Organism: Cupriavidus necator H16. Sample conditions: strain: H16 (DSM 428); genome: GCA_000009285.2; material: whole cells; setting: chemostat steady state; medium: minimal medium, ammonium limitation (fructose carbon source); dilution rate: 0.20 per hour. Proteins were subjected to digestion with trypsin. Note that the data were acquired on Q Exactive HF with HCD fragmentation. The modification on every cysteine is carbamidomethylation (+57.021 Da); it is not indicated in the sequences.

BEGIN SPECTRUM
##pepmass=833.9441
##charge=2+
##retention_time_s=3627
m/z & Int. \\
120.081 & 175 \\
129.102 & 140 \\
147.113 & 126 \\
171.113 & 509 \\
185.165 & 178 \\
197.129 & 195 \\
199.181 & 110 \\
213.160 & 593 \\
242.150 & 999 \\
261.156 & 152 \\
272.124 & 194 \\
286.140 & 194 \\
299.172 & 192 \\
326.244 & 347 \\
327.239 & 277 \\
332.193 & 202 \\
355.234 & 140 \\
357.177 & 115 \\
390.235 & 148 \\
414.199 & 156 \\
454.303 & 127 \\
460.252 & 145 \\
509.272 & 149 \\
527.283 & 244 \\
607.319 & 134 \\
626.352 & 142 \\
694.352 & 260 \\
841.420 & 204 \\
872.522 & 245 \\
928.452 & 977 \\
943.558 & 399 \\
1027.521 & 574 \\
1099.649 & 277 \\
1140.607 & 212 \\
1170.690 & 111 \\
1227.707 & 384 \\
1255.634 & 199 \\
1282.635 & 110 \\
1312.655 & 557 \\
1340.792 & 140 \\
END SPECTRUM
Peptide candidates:
* IGALGDLVSFSFQANK (very strong, 99%)
Elemental formula: C76H119N19O23; Error: +0.6 ppm; Backbone bonds with an ion: 14 of 15; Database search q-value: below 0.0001; Protein match: DegT/DnrJ/EryC1/StrS aminotransferase family protein (H16_B1639, Q0K0Q0); Location: 172-187
Matched peaks:
242.150,b3
928.452,y8
213.160,internal LV
1027.521,y9
1312.655,y12
171.113,b2
327.239,a4
694.352,y6
527.283,b6
1140.607,y10
841.420,y7
332.193,y3
1255.634,y11
286.140,internal LGD
299.172,internal GALG
185.165,internal LV-CO
120.081,F immonium
261.156,y2
509.272,b6-H2O
460.252,y4
129.102,y1-H2O
355.234,b4
607.319,y5
147.113,y1
357.177,internal ALGD